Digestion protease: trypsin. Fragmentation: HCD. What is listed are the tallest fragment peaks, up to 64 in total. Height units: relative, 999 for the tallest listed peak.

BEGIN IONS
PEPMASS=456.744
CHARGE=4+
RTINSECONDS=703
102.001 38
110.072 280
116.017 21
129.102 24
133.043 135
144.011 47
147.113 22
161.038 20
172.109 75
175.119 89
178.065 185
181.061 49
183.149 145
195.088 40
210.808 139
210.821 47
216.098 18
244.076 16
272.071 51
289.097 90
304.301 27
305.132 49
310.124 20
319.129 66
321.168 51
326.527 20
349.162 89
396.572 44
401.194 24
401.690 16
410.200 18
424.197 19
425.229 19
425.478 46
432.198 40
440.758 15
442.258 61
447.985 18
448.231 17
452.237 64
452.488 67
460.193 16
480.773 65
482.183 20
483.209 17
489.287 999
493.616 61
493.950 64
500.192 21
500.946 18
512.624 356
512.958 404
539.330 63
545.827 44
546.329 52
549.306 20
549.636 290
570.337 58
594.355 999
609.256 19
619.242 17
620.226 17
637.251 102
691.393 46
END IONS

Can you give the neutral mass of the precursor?
The value is 1822.947 Da, the product of (m/z − 1.00728) and 4.

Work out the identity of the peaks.
110.07: imm(H), 133.04: a1, 175.12: y1, 195.09: GH internal, 272.07: b2-NH3, 289.10: b2, 310.12: b6-H2O++, 319.13: b6++, 326.53: y9+++, 349.16: GPGH internal, 396.57: y11+++, 424.20: b8++, 440.76: y8++, 442.26: y12+++, 452.24: prec-H2O++++, 452.49: prec-NH3++++, 480.77: y9-NH3++, 482.18: b5-H2O, 489.29: y9++, 493.62: y14+++, 493.95: y14+++ 13C, 500.19: b5, 512.62: y15+++, 512.96: y15+++ 13C, 539.33: y5, 545.83: y10++, 546.33: y10++ 13C, 594.36: y11++, 609.26: a6, 619.24: b6-H2O, 620.23: b6-NH3, 637.25: b6, 691.39: y13++

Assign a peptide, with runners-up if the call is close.
C(+57.02)QGPGHPLPGQRPAPVR - confident

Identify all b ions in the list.
b2, b5, b6 and b8.